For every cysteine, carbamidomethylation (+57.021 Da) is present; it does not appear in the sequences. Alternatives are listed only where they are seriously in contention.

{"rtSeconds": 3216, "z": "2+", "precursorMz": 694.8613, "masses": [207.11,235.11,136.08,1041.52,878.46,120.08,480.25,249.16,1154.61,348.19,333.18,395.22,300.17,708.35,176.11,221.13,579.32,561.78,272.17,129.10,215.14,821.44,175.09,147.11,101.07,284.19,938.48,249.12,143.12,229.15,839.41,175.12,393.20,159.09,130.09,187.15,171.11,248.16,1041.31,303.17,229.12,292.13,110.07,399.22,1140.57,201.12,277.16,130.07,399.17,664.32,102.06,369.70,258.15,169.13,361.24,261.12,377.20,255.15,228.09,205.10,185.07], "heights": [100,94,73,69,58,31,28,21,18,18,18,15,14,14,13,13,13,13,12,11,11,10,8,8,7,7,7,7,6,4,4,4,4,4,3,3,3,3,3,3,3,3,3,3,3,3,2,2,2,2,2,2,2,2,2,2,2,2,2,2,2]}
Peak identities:
y1	147.11
y3	333.18
y4	480.25
y5	579.32
y6	708.35
y7	821.44
y8	878.46
y9	1041.52
y10	1154.61
b2	235.11
b3	348.19
y1-H2O	129.10
y1-NH3	130.09
y2-H2O	258.15
a2	207.11
int. GL-CO	143.12
int. GL	171.11
int. EV-CO	201.12
int. FG	205.10
int. EV	229.12
int. YI-CO	249.16
int. YI	277.16
imm(E)	102.06
imm(F)	120.08
imm(Y)	136.08
Peptide call: AYIYGLEVFGEK
Reliability: 99%
Other possibilities: none
PTMs: none; Molecular formula: C67H97N13O19; Precursor mass error: +4.1 ppm; Backbone bonds with an ion: 9 of 11; From protein: TonB dependent receptor (MXAN_5023, Q1D2E5); Organism: Myxococcus xanthus; Observed mass: 1387.708 Da; Residues whose order the peaks leave open: A1-Y2, G10-E11

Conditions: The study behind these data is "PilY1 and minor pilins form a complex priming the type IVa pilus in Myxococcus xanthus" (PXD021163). Organism: Myxococcus xanthus DK 1622. The sample: strain: DK1622 derivative. Digestion of the proteins employed trypsin. Spectrometer: Q Exactive.